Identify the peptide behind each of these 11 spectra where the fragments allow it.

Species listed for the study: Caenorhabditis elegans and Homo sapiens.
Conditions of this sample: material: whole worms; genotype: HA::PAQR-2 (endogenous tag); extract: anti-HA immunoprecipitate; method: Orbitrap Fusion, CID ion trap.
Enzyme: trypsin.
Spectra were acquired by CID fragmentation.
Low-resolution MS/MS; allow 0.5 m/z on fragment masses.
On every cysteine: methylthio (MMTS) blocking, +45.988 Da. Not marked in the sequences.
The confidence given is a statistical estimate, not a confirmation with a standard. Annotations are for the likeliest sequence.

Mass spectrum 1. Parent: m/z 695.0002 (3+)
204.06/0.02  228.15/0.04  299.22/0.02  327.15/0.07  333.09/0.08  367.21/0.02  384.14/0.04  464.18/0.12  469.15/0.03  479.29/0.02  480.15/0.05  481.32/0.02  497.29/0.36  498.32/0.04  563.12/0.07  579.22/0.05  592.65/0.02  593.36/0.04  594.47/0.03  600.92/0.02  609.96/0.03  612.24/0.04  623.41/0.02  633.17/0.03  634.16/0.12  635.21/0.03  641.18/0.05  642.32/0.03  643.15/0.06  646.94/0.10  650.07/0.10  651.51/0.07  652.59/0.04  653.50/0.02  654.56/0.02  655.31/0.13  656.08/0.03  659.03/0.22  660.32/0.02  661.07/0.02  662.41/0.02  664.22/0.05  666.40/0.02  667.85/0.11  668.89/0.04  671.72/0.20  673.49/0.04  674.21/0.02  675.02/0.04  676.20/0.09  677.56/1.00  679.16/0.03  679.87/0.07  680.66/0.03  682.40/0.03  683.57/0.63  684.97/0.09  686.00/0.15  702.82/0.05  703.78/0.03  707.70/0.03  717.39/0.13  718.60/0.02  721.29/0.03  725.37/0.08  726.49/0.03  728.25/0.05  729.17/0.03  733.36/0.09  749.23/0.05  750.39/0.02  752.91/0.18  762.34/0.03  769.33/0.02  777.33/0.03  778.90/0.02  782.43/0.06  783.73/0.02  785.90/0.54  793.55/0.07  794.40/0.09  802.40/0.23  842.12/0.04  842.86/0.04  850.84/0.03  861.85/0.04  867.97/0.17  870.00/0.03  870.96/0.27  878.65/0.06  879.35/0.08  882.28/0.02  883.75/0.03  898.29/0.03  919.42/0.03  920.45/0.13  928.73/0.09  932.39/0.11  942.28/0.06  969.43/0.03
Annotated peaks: 204.06 [y2], 228.15 [b3], 327.15 [b4], 333.09 [y3], 384.14 [b5], 480.15 [y4], 481.32 [y4 M+1], 497.29 [b6], 498.32 [b6 M+1], 579.22 [y5], 612.24 [b7], 659.03 [b14-H2O²⁺], 667.85 [b14²⁺], 717.39 [b15²⁺], 725.37 [b8], 726.49 [b8 M+1], 752.91 [b16²⁺], 782.43 [b9], 802.40 [b17²⁺], 879.35 [y17²⁺], 898.29 [y8], 928.73 [y18²⁺]
Leading candidate: GAVVGIDLGTTNSCVAVM(ox)EGK (almost certain, 99%)
Monoisotopic mass: 2081.9795 Da
Protein match: Stress-70 protein, mitochondrial (HSPA9, P38646)
Taxon: Homo sapiens
Measured neutral mass: 2081.979 Da

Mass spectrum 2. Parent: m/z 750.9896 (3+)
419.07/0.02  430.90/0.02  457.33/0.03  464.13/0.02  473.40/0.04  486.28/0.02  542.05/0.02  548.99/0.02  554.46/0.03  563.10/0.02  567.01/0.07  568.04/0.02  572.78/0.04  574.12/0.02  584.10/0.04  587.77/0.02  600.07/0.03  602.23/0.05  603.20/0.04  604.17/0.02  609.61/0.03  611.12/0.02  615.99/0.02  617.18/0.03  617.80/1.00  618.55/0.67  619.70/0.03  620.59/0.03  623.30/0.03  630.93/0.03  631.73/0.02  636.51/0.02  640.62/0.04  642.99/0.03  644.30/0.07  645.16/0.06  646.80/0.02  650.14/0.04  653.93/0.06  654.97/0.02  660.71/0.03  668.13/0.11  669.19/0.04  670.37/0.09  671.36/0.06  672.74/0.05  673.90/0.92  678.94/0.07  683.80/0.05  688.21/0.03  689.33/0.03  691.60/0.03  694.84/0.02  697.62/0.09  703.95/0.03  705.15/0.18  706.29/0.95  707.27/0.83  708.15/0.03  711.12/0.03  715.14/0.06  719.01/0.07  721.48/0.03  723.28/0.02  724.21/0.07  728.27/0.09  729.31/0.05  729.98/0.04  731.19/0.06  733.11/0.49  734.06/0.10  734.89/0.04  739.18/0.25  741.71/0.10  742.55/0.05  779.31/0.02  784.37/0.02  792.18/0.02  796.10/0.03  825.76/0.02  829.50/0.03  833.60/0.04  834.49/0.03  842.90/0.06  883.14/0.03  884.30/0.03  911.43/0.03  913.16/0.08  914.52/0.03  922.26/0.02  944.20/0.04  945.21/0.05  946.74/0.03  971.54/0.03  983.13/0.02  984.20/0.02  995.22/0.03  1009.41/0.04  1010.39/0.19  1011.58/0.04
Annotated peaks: 668.13 [y6], 669.19 [y6 M+1], 728.27 [b13²⁺], 741.71 [y13²⁺], 971.54 [b9], 1010.39 [y18-H2O²⁺]
Leading candidate: RGVITDQNSDGYCQTGTM(ox)SR (almost certain, 98%)
Monoisotopic mass: 2249.9464 Da
Protein match: Desmoplakin (DSP, P15924)
Taxon: Homo sapiens
Measured neutral mass: 2249.947 Da

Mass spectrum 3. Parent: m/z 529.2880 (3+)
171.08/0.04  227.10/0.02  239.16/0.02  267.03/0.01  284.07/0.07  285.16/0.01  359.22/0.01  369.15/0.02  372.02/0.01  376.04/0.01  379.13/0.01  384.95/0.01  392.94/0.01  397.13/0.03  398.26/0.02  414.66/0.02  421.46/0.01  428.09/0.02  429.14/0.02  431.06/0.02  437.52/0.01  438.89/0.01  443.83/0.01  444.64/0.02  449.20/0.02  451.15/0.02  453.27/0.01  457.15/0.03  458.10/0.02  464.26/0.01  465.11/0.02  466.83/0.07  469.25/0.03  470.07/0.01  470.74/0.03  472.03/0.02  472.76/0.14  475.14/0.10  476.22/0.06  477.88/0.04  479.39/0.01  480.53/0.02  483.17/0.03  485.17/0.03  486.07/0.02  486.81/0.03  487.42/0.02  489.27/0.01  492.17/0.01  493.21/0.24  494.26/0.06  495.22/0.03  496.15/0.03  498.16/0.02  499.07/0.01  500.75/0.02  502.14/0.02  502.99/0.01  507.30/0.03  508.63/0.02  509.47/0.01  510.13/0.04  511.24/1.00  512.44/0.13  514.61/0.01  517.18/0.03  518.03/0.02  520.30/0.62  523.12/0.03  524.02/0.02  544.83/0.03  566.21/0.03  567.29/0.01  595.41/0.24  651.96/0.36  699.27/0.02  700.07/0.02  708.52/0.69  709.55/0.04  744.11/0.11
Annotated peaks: 171.08 [b2], 284.07 [b3], 397.13 [b4], 451.15 [y4-H2O], 469.25 [y4], 470.07 [y4 M+1], 472.76 [y12³⁺], 511.24 [b9²⁺], 544.83 [y9²⁺], 566.21 [y5], 567.29 [y5 M+1], 595.41 [y10²⁺], 651.96 [y11²⁺], 708.52 [y12²⁺], 744.11 [y13²⁺]
Leading candidate: VAILTCPFEPPKPK (almost certain, 99%)
Monoisotopic mass: 1584.8408 Da
Protein match: T-complex protein 1 subunit epsilon (cct-5, P47209)
Taxon: Caenorhabditis elegans
Measured neutral mass: 1584.842 Da

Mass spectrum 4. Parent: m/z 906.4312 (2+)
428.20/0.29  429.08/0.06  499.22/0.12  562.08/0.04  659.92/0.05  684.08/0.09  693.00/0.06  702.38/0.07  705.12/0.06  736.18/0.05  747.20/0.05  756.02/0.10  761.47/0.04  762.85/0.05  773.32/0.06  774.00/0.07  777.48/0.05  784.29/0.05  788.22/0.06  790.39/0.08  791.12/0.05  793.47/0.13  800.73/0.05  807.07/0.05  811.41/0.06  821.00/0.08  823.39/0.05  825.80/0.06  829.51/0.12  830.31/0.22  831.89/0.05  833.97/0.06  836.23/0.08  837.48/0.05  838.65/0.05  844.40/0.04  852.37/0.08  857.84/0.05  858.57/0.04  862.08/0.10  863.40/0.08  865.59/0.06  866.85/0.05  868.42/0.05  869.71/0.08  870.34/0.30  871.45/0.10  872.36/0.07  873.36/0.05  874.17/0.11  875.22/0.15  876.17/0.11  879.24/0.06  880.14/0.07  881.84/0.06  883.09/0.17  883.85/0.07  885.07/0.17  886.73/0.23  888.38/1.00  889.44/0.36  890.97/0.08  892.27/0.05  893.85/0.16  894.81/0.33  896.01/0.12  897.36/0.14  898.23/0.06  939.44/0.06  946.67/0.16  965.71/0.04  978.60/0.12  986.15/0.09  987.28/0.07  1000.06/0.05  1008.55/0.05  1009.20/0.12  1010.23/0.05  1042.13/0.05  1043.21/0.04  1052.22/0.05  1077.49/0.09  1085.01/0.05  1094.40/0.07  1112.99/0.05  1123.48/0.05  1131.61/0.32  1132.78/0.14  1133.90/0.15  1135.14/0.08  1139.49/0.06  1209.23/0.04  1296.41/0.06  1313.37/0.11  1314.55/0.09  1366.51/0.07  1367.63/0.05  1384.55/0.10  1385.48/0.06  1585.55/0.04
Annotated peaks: 428.20 [y4 or b4], 499.22 [b5 or y5], 793.47 [y15²⁺], 836.23 [b8], 875.22 [y8], 897.36 [prec-H2O²⁺], 1077.49 [y10], 1313.37 [b12 or y12], 1384.55 [y13], 1385.48 [y13 M+1], 1585.55 [y15]
Leading candidate: IISNASCTTNCLAPLAK (highly likely, 90%)
Monoisotopic mass: 1810.8450 Da
Measured neutral mass: 1810.848 Da

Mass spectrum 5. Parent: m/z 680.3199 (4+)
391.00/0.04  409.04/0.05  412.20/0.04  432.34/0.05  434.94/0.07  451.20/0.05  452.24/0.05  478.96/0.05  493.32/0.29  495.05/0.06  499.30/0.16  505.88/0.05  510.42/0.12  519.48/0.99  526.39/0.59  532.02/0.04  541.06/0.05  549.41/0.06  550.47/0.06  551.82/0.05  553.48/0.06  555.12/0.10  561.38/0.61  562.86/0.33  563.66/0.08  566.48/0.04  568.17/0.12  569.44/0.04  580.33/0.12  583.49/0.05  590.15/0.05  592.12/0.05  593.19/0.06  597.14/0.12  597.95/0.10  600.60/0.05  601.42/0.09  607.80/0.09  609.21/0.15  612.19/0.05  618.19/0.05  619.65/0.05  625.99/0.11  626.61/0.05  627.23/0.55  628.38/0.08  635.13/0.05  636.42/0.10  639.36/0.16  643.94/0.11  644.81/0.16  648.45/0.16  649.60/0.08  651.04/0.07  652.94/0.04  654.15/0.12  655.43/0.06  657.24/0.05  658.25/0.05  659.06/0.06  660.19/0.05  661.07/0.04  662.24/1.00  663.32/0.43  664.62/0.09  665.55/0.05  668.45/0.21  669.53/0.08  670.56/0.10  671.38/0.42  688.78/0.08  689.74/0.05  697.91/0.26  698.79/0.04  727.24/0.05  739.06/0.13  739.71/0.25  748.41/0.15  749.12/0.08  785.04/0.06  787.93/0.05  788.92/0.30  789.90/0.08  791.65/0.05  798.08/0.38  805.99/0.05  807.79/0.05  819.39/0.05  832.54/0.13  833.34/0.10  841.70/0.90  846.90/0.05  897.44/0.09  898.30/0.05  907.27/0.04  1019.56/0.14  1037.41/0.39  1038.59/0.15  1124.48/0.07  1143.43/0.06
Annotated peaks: 519.48 [y11²⁺], 561.38 [b16³⁺], 562.86 [y12²⁺], 568.17 [y6], 648.45 [b12²⁺], 697.91 [b13²⁺], 748.41 [b14²⁺], 788.92 [b15-H2O²⁺], 798.08 [b15²⁺], 832.54 [b16-H2O²⁺], 841.70 [b16²⁺], 1019.56 [b20²⁺ or y11-H2O], 1037.41 [y11], 1038.59 [y11 M+1], 1124.48 [y12]
Leading candidate: TNHIGHTGYVNTVTVSPDGSLCASGGK (almost certain, 99%)
Monoisotopic mass: 2717.2537 Da
Protein match: Small ribosomal subunit protein RACK1 (rack-1, Q21215)
Taxon: Caenorhabditis elegans
Measured neutral mass: 2717.250 Da

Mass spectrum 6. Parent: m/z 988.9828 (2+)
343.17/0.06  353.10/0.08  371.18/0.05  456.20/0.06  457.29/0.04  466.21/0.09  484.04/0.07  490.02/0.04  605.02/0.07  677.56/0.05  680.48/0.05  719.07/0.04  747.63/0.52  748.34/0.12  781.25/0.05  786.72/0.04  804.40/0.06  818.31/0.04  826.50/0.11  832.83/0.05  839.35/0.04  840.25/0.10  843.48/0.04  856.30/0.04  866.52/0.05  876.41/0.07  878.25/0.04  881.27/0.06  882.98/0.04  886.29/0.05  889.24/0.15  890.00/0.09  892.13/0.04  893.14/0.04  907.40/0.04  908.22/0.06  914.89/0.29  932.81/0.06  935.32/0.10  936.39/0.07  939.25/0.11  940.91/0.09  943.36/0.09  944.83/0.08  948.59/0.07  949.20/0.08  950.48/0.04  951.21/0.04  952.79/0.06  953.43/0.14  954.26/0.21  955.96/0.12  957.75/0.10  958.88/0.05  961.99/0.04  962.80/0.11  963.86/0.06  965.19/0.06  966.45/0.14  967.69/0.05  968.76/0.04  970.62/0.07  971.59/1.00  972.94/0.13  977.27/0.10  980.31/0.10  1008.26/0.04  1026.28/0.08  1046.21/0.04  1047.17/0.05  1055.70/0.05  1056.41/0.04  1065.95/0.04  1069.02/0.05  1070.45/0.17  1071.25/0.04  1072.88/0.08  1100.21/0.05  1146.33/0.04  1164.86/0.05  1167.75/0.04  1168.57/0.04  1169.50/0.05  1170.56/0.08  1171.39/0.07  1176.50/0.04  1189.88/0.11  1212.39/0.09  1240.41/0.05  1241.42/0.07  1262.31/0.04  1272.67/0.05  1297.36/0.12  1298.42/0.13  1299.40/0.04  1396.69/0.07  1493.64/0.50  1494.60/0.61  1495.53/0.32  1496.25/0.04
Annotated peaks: 343.17 [a4], 353.10 [b4-H2O], 371.18 [b4], 456.20 [a5], 466.21 [b5-H2O], 680.48 [b7], 747.63 [y15²⁺], 907.40 [b10], 939.25 [y9], 1070.45 [y10], 1169.50 [y11], 1240.41 [y12], 1297.36 [y13], 1396.69 [y14], 1493.64 [y15]
Leading candidate: ISLGLPVGAVMNCADNTGAK (almost certain, 99%)
Monoisotopic mass: 1975.9529 Da
Protein match: Large ribosomal subunit protein uL14 (rpl-23, P48158)
Taxon: Caenorhabditis elegans
Measured neutral mass: 1975.951 Da

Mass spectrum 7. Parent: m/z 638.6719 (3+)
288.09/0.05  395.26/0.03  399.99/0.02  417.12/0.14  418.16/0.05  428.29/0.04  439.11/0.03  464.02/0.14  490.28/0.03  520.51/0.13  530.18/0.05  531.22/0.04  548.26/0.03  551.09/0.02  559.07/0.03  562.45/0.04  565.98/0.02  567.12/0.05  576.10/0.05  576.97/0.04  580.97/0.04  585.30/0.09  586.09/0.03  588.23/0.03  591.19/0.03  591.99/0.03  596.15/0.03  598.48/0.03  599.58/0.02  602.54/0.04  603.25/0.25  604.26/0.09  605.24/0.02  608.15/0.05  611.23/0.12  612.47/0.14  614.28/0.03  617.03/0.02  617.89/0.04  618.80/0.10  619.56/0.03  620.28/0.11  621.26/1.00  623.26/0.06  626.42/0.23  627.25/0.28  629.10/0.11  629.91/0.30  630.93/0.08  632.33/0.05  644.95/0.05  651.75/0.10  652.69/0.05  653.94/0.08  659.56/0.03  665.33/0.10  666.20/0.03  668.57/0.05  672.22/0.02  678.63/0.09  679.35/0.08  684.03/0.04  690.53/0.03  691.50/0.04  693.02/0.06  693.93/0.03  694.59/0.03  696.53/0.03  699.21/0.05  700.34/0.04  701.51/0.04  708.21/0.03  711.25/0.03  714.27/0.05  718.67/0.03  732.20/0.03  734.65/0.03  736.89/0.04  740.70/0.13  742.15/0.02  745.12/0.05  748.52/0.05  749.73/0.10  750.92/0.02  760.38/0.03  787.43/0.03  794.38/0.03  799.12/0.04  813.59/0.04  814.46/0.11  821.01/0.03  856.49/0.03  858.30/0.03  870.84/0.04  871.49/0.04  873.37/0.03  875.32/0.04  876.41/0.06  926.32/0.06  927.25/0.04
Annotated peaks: 417.12 [y3], 418.16 [y3 M+1], 464.02 [b9²⁺], 520.51 [b10²⁺], 749.73 [b14²⁺], 760.38 [y6]
Leading candidate: HDALYVVGALDETLELR (about even, 55%)
Measured neutral mass: 1912.994 Da

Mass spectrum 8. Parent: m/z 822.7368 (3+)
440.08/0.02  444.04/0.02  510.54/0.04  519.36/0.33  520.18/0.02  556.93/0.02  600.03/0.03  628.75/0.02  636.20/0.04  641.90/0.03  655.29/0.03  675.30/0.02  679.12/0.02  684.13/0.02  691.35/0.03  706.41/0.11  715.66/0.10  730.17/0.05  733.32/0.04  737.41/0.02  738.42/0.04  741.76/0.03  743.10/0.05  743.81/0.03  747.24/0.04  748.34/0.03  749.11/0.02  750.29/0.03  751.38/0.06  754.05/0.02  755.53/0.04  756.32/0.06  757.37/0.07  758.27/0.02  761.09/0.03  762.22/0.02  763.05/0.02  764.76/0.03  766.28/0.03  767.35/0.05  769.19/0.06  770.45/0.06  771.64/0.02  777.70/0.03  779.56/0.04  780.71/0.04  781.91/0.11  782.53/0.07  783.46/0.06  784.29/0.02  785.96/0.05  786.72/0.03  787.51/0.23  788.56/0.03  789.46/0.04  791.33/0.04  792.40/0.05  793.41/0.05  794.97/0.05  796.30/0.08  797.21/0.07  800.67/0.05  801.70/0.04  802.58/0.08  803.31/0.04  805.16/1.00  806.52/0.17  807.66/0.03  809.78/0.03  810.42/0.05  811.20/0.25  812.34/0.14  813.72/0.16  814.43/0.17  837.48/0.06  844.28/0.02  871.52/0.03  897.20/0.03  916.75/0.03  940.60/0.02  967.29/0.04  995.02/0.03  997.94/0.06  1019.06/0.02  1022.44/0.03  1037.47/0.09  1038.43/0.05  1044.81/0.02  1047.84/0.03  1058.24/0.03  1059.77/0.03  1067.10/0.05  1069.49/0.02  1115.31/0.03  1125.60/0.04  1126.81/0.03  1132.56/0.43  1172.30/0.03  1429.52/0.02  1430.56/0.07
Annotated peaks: no assignments
Leading candidate: no reliable match
Measured neutral mass: 2465.189 Da

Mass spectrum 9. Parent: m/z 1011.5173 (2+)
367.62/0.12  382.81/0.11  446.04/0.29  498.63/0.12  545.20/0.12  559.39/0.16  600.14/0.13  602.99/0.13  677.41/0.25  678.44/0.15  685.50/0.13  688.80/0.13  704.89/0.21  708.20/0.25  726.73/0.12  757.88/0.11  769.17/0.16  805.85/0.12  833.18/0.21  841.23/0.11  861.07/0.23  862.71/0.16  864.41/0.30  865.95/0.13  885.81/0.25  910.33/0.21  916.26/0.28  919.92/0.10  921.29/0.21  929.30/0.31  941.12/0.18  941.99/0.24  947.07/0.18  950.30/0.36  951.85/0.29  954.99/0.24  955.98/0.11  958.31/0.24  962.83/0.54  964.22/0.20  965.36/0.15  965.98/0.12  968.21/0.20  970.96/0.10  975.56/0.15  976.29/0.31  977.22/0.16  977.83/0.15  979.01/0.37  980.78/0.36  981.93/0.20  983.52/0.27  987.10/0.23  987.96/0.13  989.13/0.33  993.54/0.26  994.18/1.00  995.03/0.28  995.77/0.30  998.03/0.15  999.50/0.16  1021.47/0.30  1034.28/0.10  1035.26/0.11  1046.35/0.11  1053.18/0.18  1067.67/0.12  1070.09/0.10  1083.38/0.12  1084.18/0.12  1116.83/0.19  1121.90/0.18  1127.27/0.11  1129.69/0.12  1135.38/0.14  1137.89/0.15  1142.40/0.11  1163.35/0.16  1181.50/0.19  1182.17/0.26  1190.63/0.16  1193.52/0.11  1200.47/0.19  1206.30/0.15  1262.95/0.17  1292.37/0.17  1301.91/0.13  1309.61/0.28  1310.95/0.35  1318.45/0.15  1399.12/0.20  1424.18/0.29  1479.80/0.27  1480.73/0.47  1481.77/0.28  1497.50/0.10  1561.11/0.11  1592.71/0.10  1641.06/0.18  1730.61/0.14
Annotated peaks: 559.39 [y5], 600.14 [b7], 685.50 [a8], 708.20 [y6], 864.41 [y8], 954.99 [y19²⁺], 993.54 [y9], 1181.50 [y11], 1309.61 [y12], 1479.80 [y14], 1592.71 [y15]
Leading candidate: LGSTAIGIQTSEGVCLAVEK (highly likely, 90%)
Monoisotopic mass: 2021.0173 Da
Protein match: Proteasome subunit alpha type-5 (PSMA5, P28066)
Taxon: Homo sapiens
Measured neutral mass: 2021.020 Da

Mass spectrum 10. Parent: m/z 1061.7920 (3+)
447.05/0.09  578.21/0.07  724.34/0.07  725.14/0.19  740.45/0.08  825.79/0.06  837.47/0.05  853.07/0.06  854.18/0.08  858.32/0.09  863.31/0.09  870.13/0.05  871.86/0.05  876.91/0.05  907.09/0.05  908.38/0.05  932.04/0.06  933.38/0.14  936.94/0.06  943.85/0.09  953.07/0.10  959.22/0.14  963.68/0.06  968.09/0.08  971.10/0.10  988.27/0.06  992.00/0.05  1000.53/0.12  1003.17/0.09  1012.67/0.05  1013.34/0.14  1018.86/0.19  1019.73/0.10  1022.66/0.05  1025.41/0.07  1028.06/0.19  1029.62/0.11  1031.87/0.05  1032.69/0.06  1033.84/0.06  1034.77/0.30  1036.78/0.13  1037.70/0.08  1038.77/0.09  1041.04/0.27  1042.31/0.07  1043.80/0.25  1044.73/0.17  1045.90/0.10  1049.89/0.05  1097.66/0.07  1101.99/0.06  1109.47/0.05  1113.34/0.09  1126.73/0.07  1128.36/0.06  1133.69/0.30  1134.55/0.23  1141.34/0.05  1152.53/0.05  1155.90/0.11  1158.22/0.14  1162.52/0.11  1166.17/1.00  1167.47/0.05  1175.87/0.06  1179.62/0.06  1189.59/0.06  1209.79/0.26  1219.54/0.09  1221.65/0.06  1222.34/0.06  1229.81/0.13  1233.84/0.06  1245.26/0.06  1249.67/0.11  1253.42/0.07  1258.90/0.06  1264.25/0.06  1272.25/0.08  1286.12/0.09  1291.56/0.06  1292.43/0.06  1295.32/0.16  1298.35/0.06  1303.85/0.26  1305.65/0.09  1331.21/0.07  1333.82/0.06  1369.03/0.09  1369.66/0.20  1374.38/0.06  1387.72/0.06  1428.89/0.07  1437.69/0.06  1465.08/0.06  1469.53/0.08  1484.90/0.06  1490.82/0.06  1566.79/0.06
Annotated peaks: 447.05 [b4], 578.21 [b5], 725.14 [b6], 858.32 [y7], 933.38 [b8-NH3], 943.85 [y17²⁺], 959.22 [y8], 971.10 [b18-H2O²⁺], 1000.53 [y18²⁺], 1113.34 [b20²⁺], 1166.17 [y21²⁺], 1167.47 [b10-NH3], 1303.85 [y23²⁺], 1369.03 [y24²⁺], 1469.53 [y26²⁺]
Leading candidate: CPEAMFQPSFLGM(ox)ESAGIHETSYNSIM(ox)K (highly likely, 90%)
Monoisotopic mass: 3182.3527 Da
Protein match: Actin-1 (act-1, P0DM41)
Taxon: Caenorhabditis elegans
Measured neutral mass: 3182.354 Da

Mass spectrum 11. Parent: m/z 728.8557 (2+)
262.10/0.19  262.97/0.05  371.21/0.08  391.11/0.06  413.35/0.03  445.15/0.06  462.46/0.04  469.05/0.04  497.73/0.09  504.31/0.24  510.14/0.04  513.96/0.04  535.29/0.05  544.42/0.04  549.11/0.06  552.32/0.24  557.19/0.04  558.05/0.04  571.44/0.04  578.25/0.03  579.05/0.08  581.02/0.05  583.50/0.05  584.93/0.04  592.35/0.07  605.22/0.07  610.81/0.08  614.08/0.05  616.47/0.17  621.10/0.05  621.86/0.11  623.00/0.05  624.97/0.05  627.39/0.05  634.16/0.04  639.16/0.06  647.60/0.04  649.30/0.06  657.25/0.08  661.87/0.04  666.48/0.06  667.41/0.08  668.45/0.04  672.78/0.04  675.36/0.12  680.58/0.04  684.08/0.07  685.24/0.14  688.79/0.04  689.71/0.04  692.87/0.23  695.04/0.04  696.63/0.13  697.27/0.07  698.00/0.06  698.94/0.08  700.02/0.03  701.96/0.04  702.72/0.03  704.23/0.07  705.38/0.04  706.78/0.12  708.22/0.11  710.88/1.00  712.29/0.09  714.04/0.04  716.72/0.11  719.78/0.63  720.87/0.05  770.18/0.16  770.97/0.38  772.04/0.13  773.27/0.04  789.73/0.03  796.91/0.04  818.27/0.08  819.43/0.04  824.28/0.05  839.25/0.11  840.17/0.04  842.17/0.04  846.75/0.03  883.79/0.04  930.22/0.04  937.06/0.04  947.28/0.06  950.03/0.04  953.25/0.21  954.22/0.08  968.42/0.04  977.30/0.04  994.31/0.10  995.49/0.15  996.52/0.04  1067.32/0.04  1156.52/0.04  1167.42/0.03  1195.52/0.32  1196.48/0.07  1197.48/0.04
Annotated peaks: 262.10 [y2], 391.11 [y3], 504.31 [y4], 510.14 [b4], 552.32 [y9²⁺], 639.16 [b5], 704.23 [y6], 705.38 [y6 M+1], 719.78 [prec-H2O²⁺], 818.27 [y7], 819.43 [y7 M+1], 824.28 [b7], 953.25 [b8], 954.22 [b8 M+1], 1195.52 [b10], 1196.48 [b10 M+1]
Leading candidate: (pyro)-QLERENAELESR (highly likely, 90%)
Monoisotopic mass: 1455.6954 Da
Protein match: Keratin, type I cuticular Ha6 (KRT36, O76013)
Taxon: Homo sapiens
Measured neutral mass: 1455.697 Da